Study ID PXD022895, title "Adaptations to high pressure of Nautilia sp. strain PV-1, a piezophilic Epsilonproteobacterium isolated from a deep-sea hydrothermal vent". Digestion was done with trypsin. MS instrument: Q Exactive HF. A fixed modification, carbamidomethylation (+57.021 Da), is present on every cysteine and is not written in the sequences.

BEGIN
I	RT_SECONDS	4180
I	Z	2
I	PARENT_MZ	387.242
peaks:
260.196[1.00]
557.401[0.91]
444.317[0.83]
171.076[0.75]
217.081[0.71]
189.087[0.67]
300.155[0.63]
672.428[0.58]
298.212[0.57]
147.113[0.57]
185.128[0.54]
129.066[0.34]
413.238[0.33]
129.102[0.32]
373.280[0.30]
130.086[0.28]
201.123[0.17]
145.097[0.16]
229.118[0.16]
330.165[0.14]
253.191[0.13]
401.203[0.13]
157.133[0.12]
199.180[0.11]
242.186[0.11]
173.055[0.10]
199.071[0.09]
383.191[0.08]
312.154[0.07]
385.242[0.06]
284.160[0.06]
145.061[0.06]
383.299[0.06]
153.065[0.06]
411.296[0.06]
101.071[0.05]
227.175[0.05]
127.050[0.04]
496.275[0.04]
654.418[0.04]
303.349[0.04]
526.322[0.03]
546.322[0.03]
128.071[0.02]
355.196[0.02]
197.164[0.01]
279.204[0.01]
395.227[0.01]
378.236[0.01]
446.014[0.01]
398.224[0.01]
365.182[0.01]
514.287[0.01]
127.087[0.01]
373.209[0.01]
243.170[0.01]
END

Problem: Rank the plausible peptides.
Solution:
1) TDIAIIK, probability 99%

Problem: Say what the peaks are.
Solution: y1 at 147.113, y2 at 260.196, y3 at 373.280, y4 at 444.317, y5 at 557.401, y5++ at 279.204, y6 at 672.428, b2 at 217.081, b3 at 330.165, b4 at 401.203, b5 at 514.287, y1-H2O at 129.102, y1-NH3 at 130.086, y2-H2O at 242.186, y2-NH3 at 243.170, y6-H2O at 654.418, b2-H2O at 199.071, b3-H2O at 312.154, b4-H2O at 383.191, b5-H2O at 496.275, a2 at 189.087, a4 at 373.209, p-H2O++ at 378.236, int(IA-CO) at 157.133, int(IA) at 185.128, int(II-CO) at 199.180, int(DI-CO) at 201.123, int(II) at 227.175, int(DI) at 229.118, int(IAI) at 298.212, int(DIA) at 300.155, int(IAII) at 411.296, int(DIAI) at 413.238